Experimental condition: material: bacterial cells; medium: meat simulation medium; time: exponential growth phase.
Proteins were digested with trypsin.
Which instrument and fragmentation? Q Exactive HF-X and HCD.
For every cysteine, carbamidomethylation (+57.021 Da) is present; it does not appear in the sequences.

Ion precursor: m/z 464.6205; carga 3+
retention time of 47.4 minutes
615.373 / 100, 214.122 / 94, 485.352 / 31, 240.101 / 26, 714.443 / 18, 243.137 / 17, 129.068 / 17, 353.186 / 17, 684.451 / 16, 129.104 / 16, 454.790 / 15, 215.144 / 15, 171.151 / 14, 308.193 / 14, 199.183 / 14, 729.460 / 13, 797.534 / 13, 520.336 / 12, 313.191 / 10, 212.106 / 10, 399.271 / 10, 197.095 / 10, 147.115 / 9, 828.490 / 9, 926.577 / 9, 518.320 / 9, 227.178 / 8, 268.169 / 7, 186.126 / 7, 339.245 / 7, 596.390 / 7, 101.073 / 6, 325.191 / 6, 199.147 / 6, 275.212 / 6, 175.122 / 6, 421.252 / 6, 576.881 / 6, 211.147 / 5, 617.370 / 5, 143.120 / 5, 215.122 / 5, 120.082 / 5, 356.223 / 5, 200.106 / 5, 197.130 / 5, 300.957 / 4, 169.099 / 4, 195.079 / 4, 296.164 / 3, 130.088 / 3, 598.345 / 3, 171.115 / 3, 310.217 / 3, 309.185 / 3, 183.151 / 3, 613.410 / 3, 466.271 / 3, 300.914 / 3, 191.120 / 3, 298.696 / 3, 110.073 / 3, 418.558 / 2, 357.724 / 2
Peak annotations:
147.115 → y_1 +K
275.212 → y_2 +K
485.352 → y_4 +PL
613.410 → y_5 +Q
684.451 → y_6 +A
797.534 → y_7 +L
399.271 → y_7(2+)
926.577 → y_8 +E
520.336 → y_9(2+) +L
576.881 → y_10(2+) +L
240.101 → b_2 +(pyro)-EQ
353.186 → b_3 +L
466.271 → b_4 +L
129.104 → y_1-H2O
130.088 → y_1-NH3
596.390 → y_5-NH3
298.696 → y_5-NH3(2+)
454.790 → y_8-H2O(2+)
212.106 → a_2
325.191 → a_3
313.191 → internal LAQ
339.245 → internal PLK
356.223 → internal LLE
101.073 → Imm-Q
Match: (pyro)-EQLLELAQPLKK, probability 0.75
Neutral mass: 1390.840 Da